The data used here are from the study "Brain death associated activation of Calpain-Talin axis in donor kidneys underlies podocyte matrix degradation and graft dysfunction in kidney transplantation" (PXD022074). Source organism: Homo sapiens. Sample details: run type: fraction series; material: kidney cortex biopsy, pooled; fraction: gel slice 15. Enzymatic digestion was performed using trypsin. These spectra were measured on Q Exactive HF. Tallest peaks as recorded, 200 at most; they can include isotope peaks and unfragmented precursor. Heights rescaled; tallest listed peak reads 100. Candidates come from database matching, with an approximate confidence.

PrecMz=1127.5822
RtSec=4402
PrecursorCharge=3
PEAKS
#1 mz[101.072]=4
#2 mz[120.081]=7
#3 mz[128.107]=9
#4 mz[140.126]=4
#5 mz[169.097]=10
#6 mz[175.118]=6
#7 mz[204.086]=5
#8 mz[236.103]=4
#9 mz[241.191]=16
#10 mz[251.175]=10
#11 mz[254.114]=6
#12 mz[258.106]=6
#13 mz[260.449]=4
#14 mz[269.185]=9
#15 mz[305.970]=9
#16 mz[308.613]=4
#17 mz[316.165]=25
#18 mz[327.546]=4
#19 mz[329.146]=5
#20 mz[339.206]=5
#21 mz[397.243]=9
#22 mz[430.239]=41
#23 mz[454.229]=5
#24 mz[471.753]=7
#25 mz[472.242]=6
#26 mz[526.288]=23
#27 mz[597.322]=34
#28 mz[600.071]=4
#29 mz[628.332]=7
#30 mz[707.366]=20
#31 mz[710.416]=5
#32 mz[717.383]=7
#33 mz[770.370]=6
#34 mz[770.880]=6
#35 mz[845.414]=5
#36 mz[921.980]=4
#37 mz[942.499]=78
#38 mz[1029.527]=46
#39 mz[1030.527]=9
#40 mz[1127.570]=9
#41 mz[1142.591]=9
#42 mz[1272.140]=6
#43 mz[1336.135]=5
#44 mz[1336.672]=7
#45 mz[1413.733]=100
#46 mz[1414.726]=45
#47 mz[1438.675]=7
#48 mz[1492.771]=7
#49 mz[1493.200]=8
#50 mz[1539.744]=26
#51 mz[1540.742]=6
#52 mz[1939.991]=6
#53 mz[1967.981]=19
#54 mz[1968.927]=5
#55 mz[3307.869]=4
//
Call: (+42.01)-LLQEALEAEERGGTPAFLPSSLSPQSSLPASR (weak, 40%)
Precursor neutral mass: 3379.725 Da
Matched peaks: 101.072 imm Q, 120.081 imm F, 128.107 a1, 169.097 int. PA, 175.118 y1, 241.191 a2, 251.175 b2-H2O, 258.106 int. QE, 269.185 b2, 316.165 y3-NH3, 329.146 int. QEA, 397.243 b3, 430.239 y4, 471.753 y9^2+, 472.242 int. PSSLS, 526.288 b4, 597.322 b5, 707.366 y14^2+, 710.416 b6, 717.383 y7, 770.370 b14^2+, 845.414 b16-H2O^2+, 942.499 y9, 1029.527 y10, 1030.527 y10 iso1, 1413.733 y14, 1414.726 y14 iso1, 1492.771 y29^2+, 1539.744 b14, 1540.742 b14 iso1, 1967.981 b18